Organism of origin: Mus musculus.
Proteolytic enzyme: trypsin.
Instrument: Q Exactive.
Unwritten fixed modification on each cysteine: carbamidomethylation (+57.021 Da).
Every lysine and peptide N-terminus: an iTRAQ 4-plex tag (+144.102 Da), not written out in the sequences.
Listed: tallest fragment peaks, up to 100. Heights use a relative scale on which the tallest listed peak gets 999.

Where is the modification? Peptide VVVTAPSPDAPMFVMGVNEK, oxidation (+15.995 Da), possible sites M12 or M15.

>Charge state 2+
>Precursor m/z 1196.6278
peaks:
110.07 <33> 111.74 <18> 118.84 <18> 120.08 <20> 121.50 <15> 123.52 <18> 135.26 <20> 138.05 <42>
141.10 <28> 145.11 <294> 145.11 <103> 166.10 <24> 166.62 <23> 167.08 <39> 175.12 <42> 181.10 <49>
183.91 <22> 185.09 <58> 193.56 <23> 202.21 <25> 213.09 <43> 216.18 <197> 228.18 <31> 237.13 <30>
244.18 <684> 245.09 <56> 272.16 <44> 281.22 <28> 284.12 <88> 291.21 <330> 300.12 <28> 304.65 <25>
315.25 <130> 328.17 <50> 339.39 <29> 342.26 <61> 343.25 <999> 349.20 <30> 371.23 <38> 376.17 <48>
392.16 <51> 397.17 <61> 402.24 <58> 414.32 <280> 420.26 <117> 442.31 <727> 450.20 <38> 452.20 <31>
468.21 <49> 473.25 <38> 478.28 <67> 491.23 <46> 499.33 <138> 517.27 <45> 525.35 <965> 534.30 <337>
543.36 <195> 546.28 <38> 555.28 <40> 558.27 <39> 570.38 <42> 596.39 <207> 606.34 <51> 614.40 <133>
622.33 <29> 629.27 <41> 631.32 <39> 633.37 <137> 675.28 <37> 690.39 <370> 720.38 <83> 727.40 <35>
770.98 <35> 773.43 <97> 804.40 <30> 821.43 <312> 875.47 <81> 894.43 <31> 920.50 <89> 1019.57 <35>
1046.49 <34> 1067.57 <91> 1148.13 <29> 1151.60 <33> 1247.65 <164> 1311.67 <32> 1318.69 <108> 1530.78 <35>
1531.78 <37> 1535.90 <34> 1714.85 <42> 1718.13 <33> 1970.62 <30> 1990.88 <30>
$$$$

The modification sits at M12, so the peptide is VVVTAPSPDAPM[Oxidation]FVMGVNEK. y6 at 821.43, y7 at 920.50 and y8 at 1067.57 can be explained by M12 but not by M15.

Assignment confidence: almost certain
Explained peaks: 291.21 y1, 420.26 y2, 534.30 y3, 633.37 y4, 690.39 y5, 821.43 y6, 920.50 y7, 1067.57 y8, 1311.67 y10, 244.18 b1, 343.25 b2, 442.31 b3, 543.36 b4, 614.40 b5, 402.24 y2-H2O, 517.27 y3-NH3, 804.40 y6-NH3, 1247.65 y10-CH4SO, 1318.69 y11-CH4SO, 1530.78 y13-CH4SO, 1714.85 y15-CH4SO, 525.35 b4-H2O, 596.39 b5-H2O, 216.18 a1, 315.25 a2, 414.32 a3, 167.08 internal PS-H2O, 185.09 internal PS, 213.09 internal PD, 245.09 internal PM[Oxidation], 272.16 internal VTA, 284.12 internal PDA, 300.12 internal SPD, 371.23 internal VVTA, 392.16 internal PM[Oxidation]F, 397.17 internal PSPD, 468.21 internal PSPDA, 491.23 internal PM[Oxidation]FV, 675.28 internal PDAPM[Oxidation]F, 120.08 immonium F, 145.11 whole tag, 1531.78 y13-CH4SO 13C